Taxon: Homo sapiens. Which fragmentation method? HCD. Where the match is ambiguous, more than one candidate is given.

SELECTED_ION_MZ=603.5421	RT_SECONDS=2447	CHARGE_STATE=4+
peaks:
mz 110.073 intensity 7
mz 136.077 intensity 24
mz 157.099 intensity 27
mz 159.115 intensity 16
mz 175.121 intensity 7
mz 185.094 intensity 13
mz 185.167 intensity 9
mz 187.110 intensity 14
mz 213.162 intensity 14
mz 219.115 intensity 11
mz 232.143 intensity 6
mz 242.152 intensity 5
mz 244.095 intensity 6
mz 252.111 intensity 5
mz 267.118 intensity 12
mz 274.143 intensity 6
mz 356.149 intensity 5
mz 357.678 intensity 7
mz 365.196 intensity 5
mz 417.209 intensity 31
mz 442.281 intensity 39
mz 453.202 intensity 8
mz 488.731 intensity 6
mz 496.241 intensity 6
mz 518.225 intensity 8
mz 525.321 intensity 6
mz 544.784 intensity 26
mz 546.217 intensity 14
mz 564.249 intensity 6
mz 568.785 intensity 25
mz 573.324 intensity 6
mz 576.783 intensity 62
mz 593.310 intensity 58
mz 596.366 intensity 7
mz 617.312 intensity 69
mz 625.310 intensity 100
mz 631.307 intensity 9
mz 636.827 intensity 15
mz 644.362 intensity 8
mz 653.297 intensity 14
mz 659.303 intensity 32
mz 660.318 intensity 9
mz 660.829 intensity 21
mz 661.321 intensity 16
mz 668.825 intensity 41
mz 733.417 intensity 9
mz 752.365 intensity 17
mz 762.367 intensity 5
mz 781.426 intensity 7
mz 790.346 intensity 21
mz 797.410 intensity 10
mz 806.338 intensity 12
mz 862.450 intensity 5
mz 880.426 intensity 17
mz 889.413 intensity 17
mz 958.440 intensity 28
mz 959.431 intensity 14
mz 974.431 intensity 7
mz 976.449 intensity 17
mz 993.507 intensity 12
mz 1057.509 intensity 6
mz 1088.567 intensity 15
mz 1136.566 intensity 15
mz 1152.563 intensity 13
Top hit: YMNHIMVSVSPPEEHAM(ox)PIGR (confidence 75%) or YMNHIMVSVSPPEEH(ox)AMPIGR (confidence 10%) or YMNHIM(ox)VSVSPPEEHAMPIGR (confidence 5%)
Too few site-determining ions to place the modification firmly.
From protein: Transcription factor ETV6 (ETV6, P41212)
Protein positions: 314-334
Ions assigned (top candidate): y1 = 175.121 | y2 = 232.143 | y4 = 442.281 | y7 = 797.410 | y10 = 1152.563 | y10++ = 576.783 | y11++ = 625.310 | y11+++ = 417.209 | y12++ = 668.825 | b4 = 546.217 | b5 = 659.303 | b6 = 790.346 | b7 = 889.413 | b8 = 976.449 | b8++ = 488.731 | y5-CH4SO = 525.321 | y7-CH4SO = 733.417 | y10-CH4SO++ = 544.784 | y11-CH4SO++ = 593.310 | y12-CH4SO++ = 636.827 | y12-NH3++ = 660.318 | b8-H2O = 958.440 | b9-H2O = 1057.509 | a2 = 267.118 | a4 = 518.225 | a5 = 631.307 | internal SP-CO = 157.099 | internal VS-CO = 159.115 | internal SP = 185.094 | internal VS = 187.110 | internal NH = 252.111 | internal SVS = 274.143 | internal PEE = 356.149 | internal NHI = 365.196 | internal PPEE = 453.202 | internal MNHI = 496.241 | internal PEEHA = 564.249 | immonium H = 110.073 | immonium Y = 136.077